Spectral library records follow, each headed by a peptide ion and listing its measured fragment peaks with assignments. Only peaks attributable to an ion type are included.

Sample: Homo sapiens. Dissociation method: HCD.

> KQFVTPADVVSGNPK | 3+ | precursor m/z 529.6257
129.103|6 y1-H2O;
169.098|4 int. PA;
187.109|8 int. VS;
215.104|4 int. DV;
226.156|3 y2-H2O;
244.167|21 y2;
284.125|26 int. PAD;
301.171|8 y6++;
342.199|5 b6-H2O++;
351.205|3 b6++;
383.194|4 int. PADV;
385.173|8 int. TPAD;
415.232|25 y4;
444.238|12 b8++;
492.264|15 y10++;
493.771|8 b9++;
502.264|100 y5;
543.300|3 b10++;
583.318|3 y6-H2O;
586.338|13 b5-H2O;
601.333|86 y6;
604.348|34 b5;
700.402|11 y7;
772.439|8 b7;
815.430|21 y8;
886.473|7 y9;
887.466|66 b8;
986.534|29 b9
Conf.: almost certain